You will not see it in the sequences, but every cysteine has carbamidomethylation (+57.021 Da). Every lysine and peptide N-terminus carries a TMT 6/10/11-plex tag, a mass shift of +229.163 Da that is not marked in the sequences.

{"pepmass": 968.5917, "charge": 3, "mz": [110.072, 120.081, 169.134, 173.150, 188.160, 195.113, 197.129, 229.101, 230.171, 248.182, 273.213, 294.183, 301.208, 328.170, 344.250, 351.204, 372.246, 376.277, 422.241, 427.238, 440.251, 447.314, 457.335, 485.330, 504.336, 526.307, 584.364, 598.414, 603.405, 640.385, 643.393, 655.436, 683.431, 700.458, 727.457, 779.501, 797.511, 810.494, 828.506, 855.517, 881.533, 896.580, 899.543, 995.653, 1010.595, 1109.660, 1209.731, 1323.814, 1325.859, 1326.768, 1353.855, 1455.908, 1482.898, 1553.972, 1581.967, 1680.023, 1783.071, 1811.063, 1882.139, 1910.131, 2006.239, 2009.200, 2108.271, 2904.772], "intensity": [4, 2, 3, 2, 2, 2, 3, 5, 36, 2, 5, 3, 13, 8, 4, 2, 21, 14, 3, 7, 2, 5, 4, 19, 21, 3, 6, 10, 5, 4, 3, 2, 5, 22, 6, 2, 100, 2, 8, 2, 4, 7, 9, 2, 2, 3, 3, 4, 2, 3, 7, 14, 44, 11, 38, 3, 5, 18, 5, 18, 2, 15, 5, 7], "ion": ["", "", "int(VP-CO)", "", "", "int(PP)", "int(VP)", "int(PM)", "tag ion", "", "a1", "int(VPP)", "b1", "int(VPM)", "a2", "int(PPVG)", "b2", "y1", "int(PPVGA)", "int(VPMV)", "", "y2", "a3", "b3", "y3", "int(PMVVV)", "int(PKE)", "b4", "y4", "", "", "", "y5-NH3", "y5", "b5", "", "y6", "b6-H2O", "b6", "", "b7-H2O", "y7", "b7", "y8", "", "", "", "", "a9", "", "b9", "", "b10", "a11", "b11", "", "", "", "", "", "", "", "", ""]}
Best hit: AAILETAPKEVPMVVVPPVGAK
Estimated confidence: very high, 99%
Calculated monoisotopic mass: 2902.7538 Da; Explained intensity: 77%; Protein: Ribosome-binding protein 1 (RRBP1, Q9P2E9); Residues whose order the peaks leave open: P8-K9, P12-V14

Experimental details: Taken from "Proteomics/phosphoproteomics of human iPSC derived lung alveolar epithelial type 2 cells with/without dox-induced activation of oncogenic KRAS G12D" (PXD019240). Sample from Homo sapiens. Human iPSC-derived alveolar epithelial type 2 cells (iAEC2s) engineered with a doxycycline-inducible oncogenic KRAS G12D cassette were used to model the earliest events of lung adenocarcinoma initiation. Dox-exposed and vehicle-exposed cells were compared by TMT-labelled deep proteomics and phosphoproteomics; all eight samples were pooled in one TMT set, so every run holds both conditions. Recorded for this sample: strain: iPSC line with NKX2-1 GFP and SFTPC tdTomato reporters; material: iPSC-derived alveolar epithelial type 2 cells; genotype: doxycycline-inducible KRAS G12D in AAVS1; extract: whole proteome; tmt mix: doxycycline vs vehicle. Enzyme: trypsin. MS/MS acquired on Q Exactive HF-X. Fragment peaks have been charge-reduced to 1+ wherever their charge could be determined.